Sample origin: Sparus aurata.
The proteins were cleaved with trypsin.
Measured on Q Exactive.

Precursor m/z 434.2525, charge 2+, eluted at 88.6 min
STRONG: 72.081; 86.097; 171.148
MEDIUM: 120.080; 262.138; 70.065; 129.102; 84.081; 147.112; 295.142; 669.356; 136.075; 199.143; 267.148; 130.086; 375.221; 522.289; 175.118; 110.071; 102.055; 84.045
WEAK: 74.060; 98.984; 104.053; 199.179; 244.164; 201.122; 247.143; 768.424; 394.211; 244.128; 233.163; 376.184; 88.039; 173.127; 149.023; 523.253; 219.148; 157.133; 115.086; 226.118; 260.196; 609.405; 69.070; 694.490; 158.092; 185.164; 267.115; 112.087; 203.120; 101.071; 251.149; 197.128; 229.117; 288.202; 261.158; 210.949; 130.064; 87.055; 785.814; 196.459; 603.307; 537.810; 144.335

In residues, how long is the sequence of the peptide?
The peptide has 7 residues.

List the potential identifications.
VVFFIDK 99%

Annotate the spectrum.
72.08 → Imm-V
84.08 → Imm-K-17
86.10 → Imm-L/I
88.04 → Imm-D
120.08 → Imm-F
129.10 → y1-18
130.09 → y1-17
147.11 → y1
171.15 → a2
199.14 → b2
201.12 → int ID-28
219.15 → int VF-28
229.12 → int ID
233.16 → int FI-28
244.13 → y2-18
247.14 → int VF
261.16 → int FI
262.14 → y2
267.15 → int FF-28
295.14 → int FF
375.22 → y3
376.18 → int FID
394.21 → int VFF
522.29 → y4
523.25 → int FFID
669.36 → y5
768.42 → y6

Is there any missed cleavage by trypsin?
No.

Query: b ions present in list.
b2.